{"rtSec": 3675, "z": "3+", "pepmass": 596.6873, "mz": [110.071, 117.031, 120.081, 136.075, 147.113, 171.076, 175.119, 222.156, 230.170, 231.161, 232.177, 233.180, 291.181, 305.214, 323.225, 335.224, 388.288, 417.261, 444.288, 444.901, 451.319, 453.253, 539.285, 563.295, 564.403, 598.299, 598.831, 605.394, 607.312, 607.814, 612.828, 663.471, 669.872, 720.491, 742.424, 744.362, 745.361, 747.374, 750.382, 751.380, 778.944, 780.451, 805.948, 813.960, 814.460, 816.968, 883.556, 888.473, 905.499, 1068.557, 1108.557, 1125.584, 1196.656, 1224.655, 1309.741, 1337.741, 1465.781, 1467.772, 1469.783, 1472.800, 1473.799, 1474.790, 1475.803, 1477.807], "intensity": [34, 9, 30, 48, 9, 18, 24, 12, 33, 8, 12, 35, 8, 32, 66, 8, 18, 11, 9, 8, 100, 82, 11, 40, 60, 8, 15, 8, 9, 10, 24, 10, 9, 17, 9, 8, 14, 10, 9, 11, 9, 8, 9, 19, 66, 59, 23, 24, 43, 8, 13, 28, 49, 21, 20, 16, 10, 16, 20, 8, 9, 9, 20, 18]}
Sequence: [+304.2071]-RLSEDYGVLK[+304.2071] (high)
Elemental formula: C68[13C]14H136N16[15N]4O23
Monoisotopic mass: 1787.0438 Da
Explained intensity: 48%
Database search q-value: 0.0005
Protein: Peroxiredoxin-2 (PRDX2, P32119)
Position in protein: 110-119
Protein's organism: Homo sapiens
Observed mass: 1787.040 Da
Interpreted peaks: 136.075: imm(Y); 231.161: b1^2; 305.214: cleaved tag; 451.319: y1; 453.253: b5^2; 563.295: b7^2; 564.403: y2; 598.831: y8-H2O^2; 612.828: b8^2; 663.471: y3; 720.491: y4; 883.556: y5; 888.473: b5-NH3; 905.499: b5; 1068.557: b6; 1108.557: b7-NH3; 1125.584: b7; 1196.656: y8-H2O; 1224.655: b8; 1309.741: a9; 1337.741: b9

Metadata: The sample was taken from Homo sapiens. Protein digestion was performed with trypsin. How were the spectra acquired? On Orbitrap Exploris 480, using HCD.